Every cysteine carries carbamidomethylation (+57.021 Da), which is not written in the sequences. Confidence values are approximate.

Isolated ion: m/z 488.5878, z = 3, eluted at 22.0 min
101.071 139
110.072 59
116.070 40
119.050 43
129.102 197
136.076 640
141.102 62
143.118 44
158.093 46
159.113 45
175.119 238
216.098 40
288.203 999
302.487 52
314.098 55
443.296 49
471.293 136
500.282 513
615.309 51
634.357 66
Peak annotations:
y(1)	175.119
y(2)	288.203
y(4)	500.282
y(5)	615.309
b(5)	471.293
b(6)	634.357
y(1)-NH3	158.093
a(5)	443.296
SQ internal	216.098
immonium Q	101.071
immonium Y	136.076
Best candidate: KTGLAYSQDPDIR
Confidence in the match: 0.99
Formula: C63H102N18O22 | Monoisotopic mass: 1462.7416 Da | Explained intensity: 83% | Backbone bonds with an ion: 6 of 12 | Precursor neutral mass: 1462.742 Da

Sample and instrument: The sample is from Microbacterium sp. Recorded for this sample: strain: HG3. Protease for the digest: trypsin. MS/MS acquired on Q Exactive HF.